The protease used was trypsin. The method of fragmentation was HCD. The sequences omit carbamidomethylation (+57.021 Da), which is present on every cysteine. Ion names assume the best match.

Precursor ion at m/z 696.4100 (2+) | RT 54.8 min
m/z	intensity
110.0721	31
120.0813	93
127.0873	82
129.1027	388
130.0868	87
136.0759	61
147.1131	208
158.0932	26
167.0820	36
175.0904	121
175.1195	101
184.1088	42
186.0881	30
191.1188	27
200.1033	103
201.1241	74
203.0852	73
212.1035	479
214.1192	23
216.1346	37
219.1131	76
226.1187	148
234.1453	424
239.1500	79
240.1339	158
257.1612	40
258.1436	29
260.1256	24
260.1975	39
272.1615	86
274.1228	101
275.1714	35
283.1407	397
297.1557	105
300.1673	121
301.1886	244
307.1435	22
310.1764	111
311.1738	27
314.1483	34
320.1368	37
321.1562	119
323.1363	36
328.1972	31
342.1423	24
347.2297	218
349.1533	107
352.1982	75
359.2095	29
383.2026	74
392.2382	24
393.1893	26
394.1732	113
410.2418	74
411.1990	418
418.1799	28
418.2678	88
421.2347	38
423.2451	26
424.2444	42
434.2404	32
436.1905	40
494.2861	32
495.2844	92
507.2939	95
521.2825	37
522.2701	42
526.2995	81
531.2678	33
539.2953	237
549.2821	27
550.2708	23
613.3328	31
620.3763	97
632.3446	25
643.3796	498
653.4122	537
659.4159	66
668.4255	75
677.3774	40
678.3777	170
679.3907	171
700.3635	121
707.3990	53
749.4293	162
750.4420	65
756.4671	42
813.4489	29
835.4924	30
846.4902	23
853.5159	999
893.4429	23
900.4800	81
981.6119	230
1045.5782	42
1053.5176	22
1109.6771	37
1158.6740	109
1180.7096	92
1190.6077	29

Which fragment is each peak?
y1-18 at 129.1027, y1-17 at 130.0868, y1 at 147.1131, internal NA-28 at 158.0932, a2 at 184.1088, internal NA at 186.0881, internal AQ at 200.1033, internal LS at 201.1241, b2 at 212.1035, y2-18 at 216.1346, internal PQ at 226.1187, y2 at 234.1453, internal QK at 257.1612, internal ALS at 272.1615, b3 at 283.1407, internal PQA at 297.1557, internal NAQ at 314.1483, internal AQK at 328.1972, y3 at 347.2297, a4 at 383.2026, b4-18 at 393.1893, b4-17 at 394.1732, internal LPQA at 410.2418, b4 at 411.1990, y4 at 418.2678, internal PLPQA at 507.2939, b5-18 at 521.2825, b5-17 at 522.2701, b5 at 539.2953, internal PLPQAL at 620.3763, y6 at 643.3796, b7 at 749.4293, y7 at 756.4671, b8 at 846.4902, y8 at 853.5159, y9 at 981.6119, b10 at 1045.5782, y10 at 1109.6771, b11 at 1158.6740, y11 at 1180.7096

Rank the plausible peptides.
PNAQKPLPQALSK [0.90]

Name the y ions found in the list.
y1, y2, y3, y4, y6, y7, y8, y9, y10 and y11.

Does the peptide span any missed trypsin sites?
No.

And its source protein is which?
Exosome complex component 10 (EXOSC10, Q01780), residues 206 to 218.

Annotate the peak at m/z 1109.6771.
That peak, m/z 1109.6771, is y10: the last 10 residues (QKPLPQALSK), charge 1+.